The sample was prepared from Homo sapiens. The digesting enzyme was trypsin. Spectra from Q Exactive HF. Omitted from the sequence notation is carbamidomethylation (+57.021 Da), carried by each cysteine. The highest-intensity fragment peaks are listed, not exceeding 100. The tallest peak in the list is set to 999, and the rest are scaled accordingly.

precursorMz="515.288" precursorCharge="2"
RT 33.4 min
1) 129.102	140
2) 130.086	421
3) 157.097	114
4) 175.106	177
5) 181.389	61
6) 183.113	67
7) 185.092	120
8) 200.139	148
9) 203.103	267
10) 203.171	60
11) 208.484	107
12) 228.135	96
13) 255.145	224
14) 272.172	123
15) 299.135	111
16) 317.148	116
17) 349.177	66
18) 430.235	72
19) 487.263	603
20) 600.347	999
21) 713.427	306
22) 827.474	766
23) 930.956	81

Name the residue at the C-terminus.
Arginine, i.e. R.

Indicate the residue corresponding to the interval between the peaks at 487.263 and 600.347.
A gap of 113.084 fits leucine or isoleucine (L/I), residue mass 113.084.

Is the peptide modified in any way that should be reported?
No modifications to list.

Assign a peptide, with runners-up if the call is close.
TTNLLSQPR (99%)

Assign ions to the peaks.
a2 at 175.106, b2-18 at 185.092, internal NL-28 at 200.139, b2 at 203.103, internal NL at 228.135, y2-17 at 255.145, y2 at 272.172, b3-18 at 299.135, b3 at 317.148, b4 at 430.235, y4 at 487.263, y5 at 600.347, y6 at 713.427, y7 at 827.474

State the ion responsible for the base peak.
The m/z 600.347 peak is y5, meaning the last 5 residues (LSQPR), charge 1+.

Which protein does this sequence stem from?
Low-density lipoprotein receptor-related protein 2 (LRP2, P98164), residues 2630 to 2638.